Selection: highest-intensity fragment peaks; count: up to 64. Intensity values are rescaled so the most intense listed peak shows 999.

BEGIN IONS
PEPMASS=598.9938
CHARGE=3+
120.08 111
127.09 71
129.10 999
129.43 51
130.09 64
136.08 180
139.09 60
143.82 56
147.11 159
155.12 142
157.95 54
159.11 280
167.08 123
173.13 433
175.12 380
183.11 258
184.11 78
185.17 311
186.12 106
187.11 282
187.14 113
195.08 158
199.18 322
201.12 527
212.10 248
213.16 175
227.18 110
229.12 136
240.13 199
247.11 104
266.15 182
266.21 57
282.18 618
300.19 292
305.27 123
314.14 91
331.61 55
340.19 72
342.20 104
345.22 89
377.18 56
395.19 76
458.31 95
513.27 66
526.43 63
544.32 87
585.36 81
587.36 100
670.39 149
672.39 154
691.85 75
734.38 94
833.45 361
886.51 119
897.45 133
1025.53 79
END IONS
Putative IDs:
* ISVLIDEKYM[Oxidation]ELAVR - 0.99
Formula: C80H135N19O25S | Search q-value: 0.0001 | Protein match: Aspartokinase (lysC, Q0KCA5) | Position in protein: 391-405 | Residues the ladder does not order: I1-S2, I5-E7, A13-V14
Assigned peaks: 136.08 (imm Y), 173.13 (a2), 175.12 (y1), 183.11 (b2-H2O), 201.12 (b2), 282.18 (b3-H2O), 300.19 (b3), 342.20 (LID internal), 345.22 (y3), 458.31 (y4), 513.27 (y8^2+), 587.36 (y5), 670.39 (y6-CH4SO), 691.85 (y11^2+), 734.38 (y6), 833.45 (y7-CH4SO), 897.45 (y7), 1025.53 (y8)

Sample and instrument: The sample material stems from Cupriavidus necator H16. Sample conditions: strain: Re2058/pCB113 (derived from H16); material: promoter pull-down eluate from crude protein extract; medium: mineral salts medium with canola oil and urea; treatment: promoter DNA pull-down. The proteins underwent trypsin digestion. Acquired on Q Exactive HF. Charge deconvolution was applied to those fragments whose charge was readable.